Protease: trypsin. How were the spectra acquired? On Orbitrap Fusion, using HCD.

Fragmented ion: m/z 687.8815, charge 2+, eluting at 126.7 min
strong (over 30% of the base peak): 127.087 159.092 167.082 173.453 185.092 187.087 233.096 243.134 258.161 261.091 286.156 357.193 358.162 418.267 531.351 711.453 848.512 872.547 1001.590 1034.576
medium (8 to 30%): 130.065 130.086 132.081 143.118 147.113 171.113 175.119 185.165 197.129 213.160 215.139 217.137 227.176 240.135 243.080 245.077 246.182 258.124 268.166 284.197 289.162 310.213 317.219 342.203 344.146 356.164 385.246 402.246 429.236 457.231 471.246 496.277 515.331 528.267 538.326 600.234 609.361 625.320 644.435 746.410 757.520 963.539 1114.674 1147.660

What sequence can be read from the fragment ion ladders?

The 2+ precursor at m/z 687.8815 corresponds to a neutral mass of 1373.748 Da.

y series, read from the C-terminus, beginning at water plus a proton (19.018):
y1 147.113: +128.095 = K
y2 246.182: +99.069 = V
y3 317.219: +71.037 = A
y4 418.267: +101.048 = T
y5 531.351: +113.084 = L/I
y6 644.435: +113.084 = L/I
y7 757.520: +113.085 = L/I
y8 872.547: +115.027 = D
y9 1001.590: +129.043 = E
y10 1114.674: +113.084 = L/I
From the final y ion to the full peptide (MH+): 260.08 = tentatively E + M, order unknown

That gives (260.08 Da)LEDLLLTAVK; these steps do not settle the rest. Any L could be I.

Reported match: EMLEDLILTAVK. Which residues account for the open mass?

260.08 Da is EM, whose residues add up to 260.083.
Its calculated mass is 1373.748 Da, and the precursor gives 1373.748.

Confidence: very strong, 99%
Identified fragments:
147.113 y1
246.182 y2
317.219 y3
418.267 y4
531.351 y5
644.435 y6
757.520 y7
872.547 y8
1001.590 y9
1114.674 y10
261.091 b2
130.086 y1-NH3
243.080 b2-H2O
356.164 b3-H2O
600.234 b5-H2O
233.096 a2
342.203 int. DLI
358.162 int. LED
385.246 int. LTAV
471.246 int. LEDL
Likely interfering peptide: VWAVIEDVIADHPVLLNR [z=3] - y1 175.119, b2 286.156, y2 289.162, b3 357.193, y3 402.246, y4 515.331, y6 711.453, y7 848.512, y8 963.539, y9 1034.576, y10 1147.660